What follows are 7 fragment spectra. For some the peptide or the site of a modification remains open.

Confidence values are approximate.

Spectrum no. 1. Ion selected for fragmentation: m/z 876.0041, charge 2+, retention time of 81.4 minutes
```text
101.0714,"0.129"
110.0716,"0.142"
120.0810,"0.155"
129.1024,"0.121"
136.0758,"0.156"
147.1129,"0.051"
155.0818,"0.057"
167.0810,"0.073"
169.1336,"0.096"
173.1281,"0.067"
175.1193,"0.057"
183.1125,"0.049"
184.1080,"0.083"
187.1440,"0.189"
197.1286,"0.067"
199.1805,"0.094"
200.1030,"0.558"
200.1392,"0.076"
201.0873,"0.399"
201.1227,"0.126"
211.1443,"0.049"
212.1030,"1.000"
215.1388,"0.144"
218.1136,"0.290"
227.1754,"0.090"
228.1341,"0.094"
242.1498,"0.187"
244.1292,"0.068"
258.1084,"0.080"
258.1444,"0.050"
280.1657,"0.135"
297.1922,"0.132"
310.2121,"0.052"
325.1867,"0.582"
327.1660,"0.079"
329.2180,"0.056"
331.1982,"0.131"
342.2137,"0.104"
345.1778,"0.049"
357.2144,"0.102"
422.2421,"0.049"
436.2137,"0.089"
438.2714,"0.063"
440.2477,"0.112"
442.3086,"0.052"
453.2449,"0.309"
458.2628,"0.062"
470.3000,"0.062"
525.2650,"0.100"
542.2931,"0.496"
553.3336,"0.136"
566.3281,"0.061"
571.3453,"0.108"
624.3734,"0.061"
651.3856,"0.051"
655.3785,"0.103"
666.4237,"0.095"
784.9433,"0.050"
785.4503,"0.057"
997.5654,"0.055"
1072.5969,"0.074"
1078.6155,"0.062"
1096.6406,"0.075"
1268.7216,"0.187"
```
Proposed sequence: LLSGVTIAQGGVLPNIQA
Chance of being right: 0.90
Other contenders: none
Modifications: none
Bonds covered: 8 of 17
Measured neutral mass: 1749.994 Da
Peptide ends: one end was not made by the enzyme
Peak annotations:
m/z 101.0714: imm. Q
m/z 199.1805: a2
m/z 200.1030: y2-H2O
m/z 201.0873: y2-NH3
m/z 218.1136: y2
m/z 227.1754: b2
m/z 244.1292: SGV internal
m/z 258.1444: LSG internal
m/z 310.2121: VLP internal
m/z 325.1867: LPN internal
m/z 331.1982: y3
m/z 345.1778: SGVT internal
m/z 357.2144: LSGV internal
m/z 438.2714: LPNI internal
m/z 453.2449: PNIQ internal
m/z 470.3000: b5
m/z 525.2650: y5-NH3
m/z 542.2931: y5
m/z 553.3336: b6-H2O
m/z 571.3453: b6
m/z 655.3785: y6
m/z 666.4237: b7-H2O
m/z 997.5654: b11
m/z 1096.6406: b12

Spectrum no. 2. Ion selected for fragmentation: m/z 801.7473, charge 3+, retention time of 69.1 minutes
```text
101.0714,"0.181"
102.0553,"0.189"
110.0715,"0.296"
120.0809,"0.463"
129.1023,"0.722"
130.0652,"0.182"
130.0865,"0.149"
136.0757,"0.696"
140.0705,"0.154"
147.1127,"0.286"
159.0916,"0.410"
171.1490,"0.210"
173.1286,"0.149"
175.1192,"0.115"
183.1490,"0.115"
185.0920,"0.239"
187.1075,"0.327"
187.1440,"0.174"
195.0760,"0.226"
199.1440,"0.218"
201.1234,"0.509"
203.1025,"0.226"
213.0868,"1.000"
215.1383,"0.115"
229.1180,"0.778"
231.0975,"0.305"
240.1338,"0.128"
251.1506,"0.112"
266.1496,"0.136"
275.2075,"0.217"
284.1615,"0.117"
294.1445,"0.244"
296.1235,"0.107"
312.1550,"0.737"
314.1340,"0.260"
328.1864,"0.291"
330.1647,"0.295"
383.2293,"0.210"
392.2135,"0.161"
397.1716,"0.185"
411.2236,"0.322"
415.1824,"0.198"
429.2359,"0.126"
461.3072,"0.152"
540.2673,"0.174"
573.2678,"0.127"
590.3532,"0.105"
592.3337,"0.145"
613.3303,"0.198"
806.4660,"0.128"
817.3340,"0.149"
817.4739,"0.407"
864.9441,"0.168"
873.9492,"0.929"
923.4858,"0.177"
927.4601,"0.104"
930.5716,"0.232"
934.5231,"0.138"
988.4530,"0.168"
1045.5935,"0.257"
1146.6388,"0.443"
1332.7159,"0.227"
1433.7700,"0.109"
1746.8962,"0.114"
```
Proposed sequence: ETVVEVPN[Deamidated]TTWTDIGGLESVKK
Chance of being right: 0.95
Other contenders: none
Modifications: deamidation on N8
Bonds covered: 15 of 21
Measured neutral mass: 2402.220 Da
Peak annotations:
m/z 102.0553: a1
m/z 129.1023: y1-H2O
m/z 130.0865: y1-NH3
m/z 147.1127: y1
m/z 159.0916: imm. W
m/z 171.1490: VV-CO internal
m/z 173.1286: TV-CO internal
m/z 187.1075: SV internal
m/z 199.1440: VV internal
m/z 201.1234: TV internal
m/z 203.1025: a2
m/z 213.0868: b2-H2O
m/z 229.1180: VE internal
m/z 231.0975: b2
m/z 275.2075: y2
m/z 296.1235: PN[Deamidated]T-H2O internal
m/z 312.1550: b3-H2O
m/z 314.1340: PN[Deamidated]T internal
m/z 328.1864: VVE internal
m/z 330.1647: b3
m/z 411.2236: b4-H2O
m/z 415.1824: PN[Deamidated]TT internal
m/z 429.2359: b4
m/z 461.3072: y4
m/z 540.2673: b5-H2O
m/z 590.3532: y5
m/z 817.4739: y8
m/z 864.9441: y16-H2O++
m/z 873.9492: y16++
m/z 923.4858: y17++
m/z 930.5716: y9
m/z 1045.5935: y10
m/z 1146.6388: y11
m/z 1332.7159: y12
m/z 1433.7700: y13
m/z 1746.8962: y16

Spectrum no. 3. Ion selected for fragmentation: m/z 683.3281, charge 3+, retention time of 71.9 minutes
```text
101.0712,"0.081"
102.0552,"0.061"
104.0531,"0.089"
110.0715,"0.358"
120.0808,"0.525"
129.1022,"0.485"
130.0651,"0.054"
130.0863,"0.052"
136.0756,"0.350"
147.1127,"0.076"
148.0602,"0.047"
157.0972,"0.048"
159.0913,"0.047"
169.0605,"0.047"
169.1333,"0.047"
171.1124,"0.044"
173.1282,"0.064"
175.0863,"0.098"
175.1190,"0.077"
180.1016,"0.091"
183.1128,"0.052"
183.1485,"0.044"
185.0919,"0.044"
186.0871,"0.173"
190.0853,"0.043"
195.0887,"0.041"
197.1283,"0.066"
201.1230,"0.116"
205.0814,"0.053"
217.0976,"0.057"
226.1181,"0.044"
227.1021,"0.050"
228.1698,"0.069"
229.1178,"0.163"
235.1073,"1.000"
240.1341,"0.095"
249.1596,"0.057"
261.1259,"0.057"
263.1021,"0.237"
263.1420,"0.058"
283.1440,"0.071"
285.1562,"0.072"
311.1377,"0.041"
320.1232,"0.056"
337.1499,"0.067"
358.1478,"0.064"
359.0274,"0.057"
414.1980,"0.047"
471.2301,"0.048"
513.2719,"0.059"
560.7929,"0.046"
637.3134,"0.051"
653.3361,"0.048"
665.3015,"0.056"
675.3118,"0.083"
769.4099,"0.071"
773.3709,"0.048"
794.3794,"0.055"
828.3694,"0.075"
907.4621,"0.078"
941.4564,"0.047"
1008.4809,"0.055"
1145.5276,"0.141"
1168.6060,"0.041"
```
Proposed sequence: DFGQVEVKPEMIGHYLGE
Chance of being right: 0.70
Other contenders: none
Measured neutral mass: 2046.962 Da
Peak annotations:
m/z 101.0712: imm. Q
m/z 102.0552: imm. E
m/z 104.0531: imm. M
m/z 110.0715: imm. H
m/z 120.0808: imm. F
m/z 136.0756: imm. Y
m/z 148.0602: y1
m/z 171.1124: IG internal
m/z 186.0871: GQ internal
m/z 195.0887: GH internal
m/z 201.1230: VE-CO internal
m/z 205.0814: y2
m/z 227.1021: PE internal
m/z 228.1698: VK internal
m/z 229.1178: VE internal
m/z 235.1073: a2
m/z 263.1021: b2
m/z 285.1562: GQV internal
m/z 320.1232: b3
m/z 358.1478: GHY internal
m/z 414.1980: GQVE internal
m/z 637.3134: y11++
m/z 665.3015: PEMIGH internal
m/z 675.3118: y6
m/z 1145.5276: y10

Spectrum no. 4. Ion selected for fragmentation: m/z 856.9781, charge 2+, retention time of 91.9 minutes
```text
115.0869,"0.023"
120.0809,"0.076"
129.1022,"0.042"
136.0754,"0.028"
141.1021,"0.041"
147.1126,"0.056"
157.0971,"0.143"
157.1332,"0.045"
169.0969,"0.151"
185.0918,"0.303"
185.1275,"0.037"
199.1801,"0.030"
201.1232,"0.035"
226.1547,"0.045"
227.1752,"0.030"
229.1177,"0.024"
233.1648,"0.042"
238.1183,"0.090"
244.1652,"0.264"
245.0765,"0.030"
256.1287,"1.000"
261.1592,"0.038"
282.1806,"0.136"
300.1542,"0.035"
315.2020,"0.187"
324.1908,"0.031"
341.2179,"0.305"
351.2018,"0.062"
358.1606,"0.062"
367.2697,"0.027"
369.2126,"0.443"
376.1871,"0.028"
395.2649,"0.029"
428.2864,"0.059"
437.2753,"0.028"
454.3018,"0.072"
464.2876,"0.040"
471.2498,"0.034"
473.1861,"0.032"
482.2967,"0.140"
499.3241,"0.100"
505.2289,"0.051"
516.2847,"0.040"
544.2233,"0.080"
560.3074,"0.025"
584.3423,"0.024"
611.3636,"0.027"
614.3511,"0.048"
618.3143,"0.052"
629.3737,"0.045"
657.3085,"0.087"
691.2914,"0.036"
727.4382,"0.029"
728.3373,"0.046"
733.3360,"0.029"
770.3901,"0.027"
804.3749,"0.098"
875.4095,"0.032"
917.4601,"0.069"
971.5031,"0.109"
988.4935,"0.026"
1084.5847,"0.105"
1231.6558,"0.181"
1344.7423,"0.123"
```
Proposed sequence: SPAIIFIDEIDAIAPK
Chance of being right: 0.99
Other contenders: none
Modifications: none
Bonds covered: 13 of 15
Measured neutral mass: 1711.942 Da
Peptide ends: one end was not made by the enzyme
Peak annotations:
m/z 120.0809: imm. F
m/z 129.1022: y1-H2O
m/z 141.1021: PA-CO internal
m/z 147.1126: y1
m/z 157.0971: a2
m/z 157.1332: AI-CO internal
m/z 169.0969: PA internal
m/z 185.0918: b2
m/z 185.1275: AI internal
m/z 199.1801: II-CO internal
m/z 201.1232: ID-CO internal
m/z 226.1547: y2-H2O
m/z 227.1752: II internal
m/z 229.1177: ID internal
m/z 233.1648: IF-CO internal
m/z 238.1183: b3-H2O
m/z 244.1652: y2
m/z 245.0765: DE internal
m/z 256.1287: b3
m/z 261.1592: IF internal
m/z 282.1806: PAI internal
m/z 300.1542: IDA internal
m/z 315.2020: y3
m/z 341.2179: a4
m/z 351.2018: b4-H2O
m/z 358.1606: IDE internal
m/z 369.2126: b4
m/z 376.1871: FID internal
m/z 395.2649: PAII internal
m/z 428.2864: y4
m/z 454.3018: a5
m/z 464.2876: b5-H2O
m/z 473.1861: DEID internal
m/z 482.2967: b5
m/z 499.3241: y5
m/z 505.2289: FIDE internal
m/z 614.3511: y6
m/z 727.4382: y7
m/z 971.5031: y9
m/z 1084.5847: y10
m/z 1231.6558: y11
m/z 1344.7423: y12

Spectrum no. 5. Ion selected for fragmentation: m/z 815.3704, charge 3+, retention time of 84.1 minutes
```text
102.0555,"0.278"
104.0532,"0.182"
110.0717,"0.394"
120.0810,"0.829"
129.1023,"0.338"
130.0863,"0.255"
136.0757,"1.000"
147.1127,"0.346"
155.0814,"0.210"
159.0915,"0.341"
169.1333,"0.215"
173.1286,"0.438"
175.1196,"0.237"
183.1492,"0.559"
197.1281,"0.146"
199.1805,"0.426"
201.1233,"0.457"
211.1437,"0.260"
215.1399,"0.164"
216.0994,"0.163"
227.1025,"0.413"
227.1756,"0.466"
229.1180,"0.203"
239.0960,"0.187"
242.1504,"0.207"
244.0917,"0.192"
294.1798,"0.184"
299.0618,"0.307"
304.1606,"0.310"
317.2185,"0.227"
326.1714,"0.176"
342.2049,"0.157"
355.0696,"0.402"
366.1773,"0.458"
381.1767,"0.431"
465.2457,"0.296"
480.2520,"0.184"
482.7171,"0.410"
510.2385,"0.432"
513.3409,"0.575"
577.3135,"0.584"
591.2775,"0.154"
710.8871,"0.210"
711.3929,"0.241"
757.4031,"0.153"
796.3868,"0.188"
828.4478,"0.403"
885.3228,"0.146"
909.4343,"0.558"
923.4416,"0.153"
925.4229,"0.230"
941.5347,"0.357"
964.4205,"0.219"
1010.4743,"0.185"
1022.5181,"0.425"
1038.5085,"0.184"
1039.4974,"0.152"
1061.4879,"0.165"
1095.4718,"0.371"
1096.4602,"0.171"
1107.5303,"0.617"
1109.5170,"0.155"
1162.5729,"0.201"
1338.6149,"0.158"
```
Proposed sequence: PISGWHGDNMLEPSTNMPWFK
Chance of being right: 0.90
Other contenders: none
Modifications: none
Bonds covered: 10 of 20
Measured neutral mass: 2443.089 Da
Peptide ends: one end was not made by the enzyme
Peak annotations:
m/z 102.0555: imm. E
m/z 104.0532: imm. M
m/z 110.0717: imm. H
m/z 120.0810: imm. F
m/z 129.1023: y1-H2O
m/z 130.0863: y1-NH3
m/z 147.1127: y1
m/z 159.0915: imm. W
m/z 183.1492: a2
m/z 211.1437: b2
m/z 294.1798: y2
m/z 480.2520: y3
m/z 482.7171: b9++
m/z 577.3135: y4
m/z 923.4416: y7
m/z 964.4205: b9
m/z 1010.4743: y8
m/z 1095.4718: b10
m/z 1107.5303: y9

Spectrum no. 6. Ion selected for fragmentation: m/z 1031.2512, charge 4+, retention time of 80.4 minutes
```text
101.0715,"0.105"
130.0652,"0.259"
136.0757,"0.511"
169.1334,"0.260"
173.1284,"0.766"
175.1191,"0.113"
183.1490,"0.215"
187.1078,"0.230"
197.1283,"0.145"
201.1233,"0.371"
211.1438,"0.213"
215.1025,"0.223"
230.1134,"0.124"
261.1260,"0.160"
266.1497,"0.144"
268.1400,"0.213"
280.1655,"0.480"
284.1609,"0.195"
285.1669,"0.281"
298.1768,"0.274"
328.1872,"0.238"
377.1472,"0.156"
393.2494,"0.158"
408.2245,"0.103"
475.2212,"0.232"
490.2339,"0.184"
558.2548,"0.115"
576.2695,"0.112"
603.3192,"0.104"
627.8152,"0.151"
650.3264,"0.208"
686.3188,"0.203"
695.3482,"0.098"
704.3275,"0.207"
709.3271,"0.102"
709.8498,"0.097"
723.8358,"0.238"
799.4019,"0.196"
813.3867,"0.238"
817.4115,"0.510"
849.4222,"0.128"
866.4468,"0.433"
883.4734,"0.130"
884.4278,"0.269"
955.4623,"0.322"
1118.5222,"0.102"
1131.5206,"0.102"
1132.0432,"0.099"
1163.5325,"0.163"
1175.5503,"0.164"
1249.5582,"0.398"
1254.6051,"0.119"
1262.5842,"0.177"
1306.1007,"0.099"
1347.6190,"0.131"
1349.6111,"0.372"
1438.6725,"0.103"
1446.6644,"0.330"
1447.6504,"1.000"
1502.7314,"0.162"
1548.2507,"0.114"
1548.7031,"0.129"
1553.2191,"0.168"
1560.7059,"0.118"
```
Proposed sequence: QRPGQGLEW[Dioxidation]IGYINPSTGYTDYNQNFKDKATLTADK
Chance of being right: 0.35
Other contenders: none
Measured neutral mass: 4120.976 Da
Peak annotations:
m/z 101.0715: a1
m/z 136.0757: imm. Y
m/z 268.1400: b2-NH3
m/z 285.1669: b2
m/z 627.8152: b11++
m/z 849.4222: b8-NH3
m/z 866.4468: b8
m/z 1254.6051: b11

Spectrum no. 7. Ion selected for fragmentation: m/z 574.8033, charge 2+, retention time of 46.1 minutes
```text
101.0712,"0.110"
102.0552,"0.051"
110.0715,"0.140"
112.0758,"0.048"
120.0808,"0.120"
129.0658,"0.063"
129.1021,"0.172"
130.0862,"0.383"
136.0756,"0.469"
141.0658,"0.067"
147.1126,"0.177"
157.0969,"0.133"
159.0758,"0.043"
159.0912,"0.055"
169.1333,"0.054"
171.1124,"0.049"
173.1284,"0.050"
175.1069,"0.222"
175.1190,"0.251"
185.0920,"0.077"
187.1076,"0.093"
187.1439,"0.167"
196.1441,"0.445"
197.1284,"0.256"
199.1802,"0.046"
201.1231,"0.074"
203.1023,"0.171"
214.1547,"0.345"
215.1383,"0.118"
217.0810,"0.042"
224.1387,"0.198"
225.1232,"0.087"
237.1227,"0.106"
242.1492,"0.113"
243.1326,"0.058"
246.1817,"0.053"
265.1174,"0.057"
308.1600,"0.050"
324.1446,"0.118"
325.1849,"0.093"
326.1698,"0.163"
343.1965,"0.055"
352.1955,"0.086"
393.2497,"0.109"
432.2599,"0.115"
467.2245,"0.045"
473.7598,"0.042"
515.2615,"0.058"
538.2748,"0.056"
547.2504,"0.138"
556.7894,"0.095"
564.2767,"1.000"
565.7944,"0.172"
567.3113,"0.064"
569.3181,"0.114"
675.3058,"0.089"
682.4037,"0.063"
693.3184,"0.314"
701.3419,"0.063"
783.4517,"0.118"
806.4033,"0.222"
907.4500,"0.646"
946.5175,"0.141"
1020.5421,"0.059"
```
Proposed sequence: QLTLEPYER
Chance of being right: 0.99
Other contenders: none
Modifications: none
Bonds covered: 7 of 8
Measured neutral mass: 1147.592 Da
Peptide ends: one end was not made by the enzyme
Peak annotations:
m/z 101.0712: a1
m/z 102.0552: imm. E
m/z 136.0756: imm. Y
m/z 175.1190: y1
m/z 187.1439: LT-CO internal
m/z 197.1284: LT-H2O internal
m/z 214.1547: a2
m/z 215.1383: LT internal
m/z 224.1387: b2-H2O
m/z 225.1232: b2-NH3
m/z 242.1492: b2
m/z 243.1326: LE internal
m/z 325.1849: b3-H2O
m/z 326.1698: b3-NH3
m/z 343.1965: b3
m/z 467.2245: y3
m/z 547.2504: y4-NH3
m/z 564.2767: y4
m/z 565.7944: precursor-H2O++
m/z 567.3113: b5-H2O
m/z 675.3058: y5-H2O
m/z 693.3184: y5
m/z 806.4033: y6
m/z 907.4500: y7
m/z 1020.5421: y8

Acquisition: Source species: Drosophila melanogaster. Protease: trypsin. MS/MS on Q Exactive, fragmentation by HCD.